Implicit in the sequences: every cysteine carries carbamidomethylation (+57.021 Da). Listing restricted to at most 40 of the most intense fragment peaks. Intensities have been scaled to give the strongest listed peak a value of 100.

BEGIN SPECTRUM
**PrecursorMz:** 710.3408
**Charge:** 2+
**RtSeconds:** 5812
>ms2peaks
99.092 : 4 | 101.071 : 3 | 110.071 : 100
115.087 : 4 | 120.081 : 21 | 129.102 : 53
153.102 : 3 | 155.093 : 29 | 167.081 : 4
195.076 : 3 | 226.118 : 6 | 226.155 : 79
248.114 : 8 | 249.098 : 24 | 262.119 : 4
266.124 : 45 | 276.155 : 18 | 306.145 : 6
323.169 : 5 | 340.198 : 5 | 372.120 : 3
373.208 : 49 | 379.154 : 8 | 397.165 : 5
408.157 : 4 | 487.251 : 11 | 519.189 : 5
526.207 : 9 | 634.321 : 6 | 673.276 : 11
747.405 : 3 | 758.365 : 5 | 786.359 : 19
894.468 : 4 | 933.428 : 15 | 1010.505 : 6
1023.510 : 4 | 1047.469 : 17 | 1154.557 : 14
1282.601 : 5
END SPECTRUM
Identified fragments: y(2) +KE (276.16), y(3) +P (373.21), y(4) +N (487.25), y(5) +F (634.32), y(6) +L (747.41), y(7) +F (894.47), y(8) +E (1023.51), y(9) +M (1154.56), y(10) +Q (1282.60), b(2) +HQ (266.12), b(3) +M (397.17), b(4) +E (526.21), b(5) +F (673.28), b(6) +L (786.36), b(7) +F (933.43), b(8) +N (1047.47), b(2)-H2O (248.11), b(2)-NH3 (249.10), b(3)-H2O (379.15), a(6) (758.37), internal PK (226.16), internal FN (262.12), internal NPK (340.20), internal MEF (408.16), imm Q (101.07), imm H (110.07), imm F (120.08)
Putative peptide: HQMEFLFNPKE
Est. probability: 99%
Molecular formula: C65H94N16O18S
Theoretical neutral mass: 1418.6653 Da
Intensity explained: 79%
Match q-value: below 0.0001
Source protein: LIM zinc-binding domain-containing protein (LtaPh_3003400, A0A640KMA2)
Position in protein: 210-220
Organism: Leishmania tarentolae
Measured neutral mass: 1418.667 Da
Order not shown by the fragments: K10-E11

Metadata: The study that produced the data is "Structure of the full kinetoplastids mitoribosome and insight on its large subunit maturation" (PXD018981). The study covers Leishmania tarentolae and Trypanosoma cruzi cruzi. Proteolysis was carried out with trypsin. The instrument in this experiment was Q Exactive; ions were fragmented by HCD.